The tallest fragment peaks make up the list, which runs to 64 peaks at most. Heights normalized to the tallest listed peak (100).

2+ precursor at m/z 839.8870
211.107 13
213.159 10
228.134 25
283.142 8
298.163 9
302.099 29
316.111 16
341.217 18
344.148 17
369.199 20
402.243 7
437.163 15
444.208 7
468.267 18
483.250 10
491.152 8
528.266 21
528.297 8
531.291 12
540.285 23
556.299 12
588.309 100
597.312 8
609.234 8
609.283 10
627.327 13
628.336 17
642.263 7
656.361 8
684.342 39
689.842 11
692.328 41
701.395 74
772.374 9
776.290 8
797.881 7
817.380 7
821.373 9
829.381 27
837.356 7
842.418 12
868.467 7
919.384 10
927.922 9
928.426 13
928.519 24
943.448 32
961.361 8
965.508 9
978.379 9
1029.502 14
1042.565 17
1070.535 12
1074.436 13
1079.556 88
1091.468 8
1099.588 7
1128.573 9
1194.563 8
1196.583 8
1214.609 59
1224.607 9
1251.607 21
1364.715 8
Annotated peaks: y3 +NLR = 402.243, y4 +E = 531.291, y5 +G = 588.309, y6 +I = 701.395, y8 +NI = 928.519, y9 +N = 1042.565, y10 +G = 1099.588, y11 +N(+0.98) = 1214.609, b3 +ADD = 302.099, b9 = 978.379, b10 +I = 1091.468, b9-NH3 = 961.361, b10-NH3 = 1074.436, internal NII = 341.217
Top hit: ADDYN(+0.98)GNNIIGENLR (0.99)
Modified residues: deamidation on N5; Calculated monoisotopic mass: 1677.7594 Da; Mass error: +0.0 ppm

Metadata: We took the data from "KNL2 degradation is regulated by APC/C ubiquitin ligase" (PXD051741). The specimen is from Arabidopsis thaliana. The sample: extract: IgG bead affinity purification, in-gel tryptic digest. The peptides result from digestion with trypsin. Spectrometer: maXis.